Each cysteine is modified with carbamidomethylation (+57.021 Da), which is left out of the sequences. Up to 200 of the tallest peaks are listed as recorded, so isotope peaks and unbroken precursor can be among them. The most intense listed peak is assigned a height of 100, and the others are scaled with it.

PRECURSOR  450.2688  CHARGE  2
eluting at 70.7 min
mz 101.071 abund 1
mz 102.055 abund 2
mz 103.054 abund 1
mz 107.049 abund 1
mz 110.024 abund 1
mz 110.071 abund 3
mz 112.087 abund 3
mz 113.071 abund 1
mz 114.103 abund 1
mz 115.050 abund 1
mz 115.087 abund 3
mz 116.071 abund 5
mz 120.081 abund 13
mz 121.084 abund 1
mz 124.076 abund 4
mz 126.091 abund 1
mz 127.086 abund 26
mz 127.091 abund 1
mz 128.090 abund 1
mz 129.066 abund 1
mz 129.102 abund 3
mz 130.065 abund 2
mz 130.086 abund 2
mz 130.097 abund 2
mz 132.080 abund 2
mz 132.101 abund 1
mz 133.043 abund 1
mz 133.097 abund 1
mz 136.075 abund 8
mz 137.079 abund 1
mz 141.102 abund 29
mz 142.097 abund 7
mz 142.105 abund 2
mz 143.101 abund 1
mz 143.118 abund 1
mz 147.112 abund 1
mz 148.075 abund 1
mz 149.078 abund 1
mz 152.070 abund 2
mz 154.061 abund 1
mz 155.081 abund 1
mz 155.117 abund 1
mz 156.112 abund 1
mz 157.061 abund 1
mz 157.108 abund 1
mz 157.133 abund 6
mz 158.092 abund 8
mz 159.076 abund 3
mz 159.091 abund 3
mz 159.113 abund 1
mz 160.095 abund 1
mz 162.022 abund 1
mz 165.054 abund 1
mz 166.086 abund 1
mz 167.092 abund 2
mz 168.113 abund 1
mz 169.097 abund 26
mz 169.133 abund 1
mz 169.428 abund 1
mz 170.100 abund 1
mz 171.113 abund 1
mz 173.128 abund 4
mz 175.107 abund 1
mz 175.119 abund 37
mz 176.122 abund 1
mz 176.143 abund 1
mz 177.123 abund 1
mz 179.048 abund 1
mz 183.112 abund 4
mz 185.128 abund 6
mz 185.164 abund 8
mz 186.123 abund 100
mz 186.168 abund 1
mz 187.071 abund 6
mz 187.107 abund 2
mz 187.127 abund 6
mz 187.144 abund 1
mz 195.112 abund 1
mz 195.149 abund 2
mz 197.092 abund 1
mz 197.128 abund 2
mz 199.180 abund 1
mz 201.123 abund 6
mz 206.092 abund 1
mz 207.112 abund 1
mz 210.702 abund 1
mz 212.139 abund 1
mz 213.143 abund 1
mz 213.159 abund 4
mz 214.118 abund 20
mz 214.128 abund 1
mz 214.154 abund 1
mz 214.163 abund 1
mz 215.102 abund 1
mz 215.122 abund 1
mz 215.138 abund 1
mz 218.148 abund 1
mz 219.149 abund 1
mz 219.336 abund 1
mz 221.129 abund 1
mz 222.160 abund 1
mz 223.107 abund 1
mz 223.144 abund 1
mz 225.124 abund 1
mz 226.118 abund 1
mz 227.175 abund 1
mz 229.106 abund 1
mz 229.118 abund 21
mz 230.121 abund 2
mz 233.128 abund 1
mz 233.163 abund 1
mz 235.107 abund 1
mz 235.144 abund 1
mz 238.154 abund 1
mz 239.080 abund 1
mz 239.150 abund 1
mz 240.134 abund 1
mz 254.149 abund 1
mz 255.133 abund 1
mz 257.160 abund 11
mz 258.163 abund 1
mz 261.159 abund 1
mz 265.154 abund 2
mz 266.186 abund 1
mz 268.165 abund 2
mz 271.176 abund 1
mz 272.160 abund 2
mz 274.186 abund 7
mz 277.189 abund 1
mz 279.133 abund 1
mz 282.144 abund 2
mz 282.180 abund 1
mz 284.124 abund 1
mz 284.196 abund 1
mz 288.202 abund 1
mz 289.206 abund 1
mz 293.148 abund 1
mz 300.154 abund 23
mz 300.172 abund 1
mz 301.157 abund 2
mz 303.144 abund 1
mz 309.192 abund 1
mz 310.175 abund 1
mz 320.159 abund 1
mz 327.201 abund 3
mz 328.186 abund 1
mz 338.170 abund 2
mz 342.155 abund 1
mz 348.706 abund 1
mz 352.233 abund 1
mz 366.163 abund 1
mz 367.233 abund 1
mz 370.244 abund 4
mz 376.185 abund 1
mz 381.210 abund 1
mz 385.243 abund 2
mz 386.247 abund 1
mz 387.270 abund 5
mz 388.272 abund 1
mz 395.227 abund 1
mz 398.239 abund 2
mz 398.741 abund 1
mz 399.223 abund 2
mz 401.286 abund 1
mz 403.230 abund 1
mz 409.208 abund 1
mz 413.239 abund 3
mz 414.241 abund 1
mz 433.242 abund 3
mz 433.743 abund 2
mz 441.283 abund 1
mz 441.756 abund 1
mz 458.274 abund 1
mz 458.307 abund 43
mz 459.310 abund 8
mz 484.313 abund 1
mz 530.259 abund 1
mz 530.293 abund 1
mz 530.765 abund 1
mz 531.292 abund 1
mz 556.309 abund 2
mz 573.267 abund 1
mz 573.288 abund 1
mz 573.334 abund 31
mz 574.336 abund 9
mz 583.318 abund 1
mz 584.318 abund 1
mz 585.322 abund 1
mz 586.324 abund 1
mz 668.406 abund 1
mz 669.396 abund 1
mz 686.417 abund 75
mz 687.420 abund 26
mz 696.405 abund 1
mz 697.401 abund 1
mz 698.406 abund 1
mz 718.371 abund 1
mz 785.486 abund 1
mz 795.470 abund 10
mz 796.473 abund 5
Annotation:
| m/z | ion |
|---|---|
| 175.119 | y1 +R |
| 274.186 | y2 +V |
| 387.270 | y3 +L |
| 458.307 | y4 +A |
| 573.334 | y5 +D |
| 686.417 | y6 +L |
| 785.486 | y7 +V |
| 214.118 | b2 +NV |
| 327.201 | b3 +L |
| 157.108 | y1-18 |
| 158.092 | y1-17 |
| 257.160 | y2-17 |
| 370.244 | y3-17 |
| 441.283 | y4-17 |
| 556.309 | y5-17 |
| 668.406 | y6-18 |
| 669.396 | y6-17 |
| 197.092 | b2-17 |
| 309.192 | b3-18 |
| 310.175 | b3-17 |
| 186.123 | a2 |
| 441.756 | p-17^2 |
| 157.133 | internal-AL-28 |
| 159.076 | internal-DA-28 |
| 185.128 | internal-AL |
| 185.164 | internal-VL-28 |
| 187.071 | internal-DA |
| 201.123 | internal-LD-28 |
| 213.159 | internal-VL |
| 229.118 | internal-LD |
| 284.196 | internal-ALV |
| 300.154 | internal-LDA |
| 328.186 | internal-VLD |
| 399.223 | internal-VLDA |
| 413.239 | internal-LDAL |
| 112.087 | immonium R-17 |
| 176.122 | y1 M+1 |
| 186.168 | internal-VL-28 M+1 |
| 230.121 | internal-LD M+1 |
| 258.163 | y2-17 M+1 |
| 301.157 | internal-LDA M+1 |
| 388.272 | y3 M+1 |
| 414.241 | internal-LDAL M+1 |
| 459.310 | y4 M+1 |
| 574.336 | y5 M+1 |
| 687.420 | y6 M+1 |
Best hit: NVLDALVR
Posterior probability: 0.99
Molecular formula: C39H70N12O12
Error: -0.6 ppm
Matched intensity: 63%
Bonds covered: 7 of 7
Protein's organism: Brugia malayi
Observed mass: 898.523 Da

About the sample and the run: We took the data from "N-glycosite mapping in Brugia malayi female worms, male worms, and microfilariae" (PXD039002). Organism of origin: Brugia malayi. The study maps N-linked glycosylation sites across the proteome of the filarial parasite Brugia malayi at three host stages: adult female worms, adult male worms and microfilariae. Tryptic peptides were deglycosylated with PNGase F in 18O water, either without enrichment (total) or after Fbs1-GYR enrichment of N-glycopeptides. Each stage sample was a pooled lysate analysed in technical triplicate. Sample details: material: microfilariae; time: microfilariae; treatment: PNGase F deglycosylation in 18O water; extract: total tryptic peptides (no enrichment). Protease: trypsin. Instrument used: Q Exactive. Fragmentation used: HCD.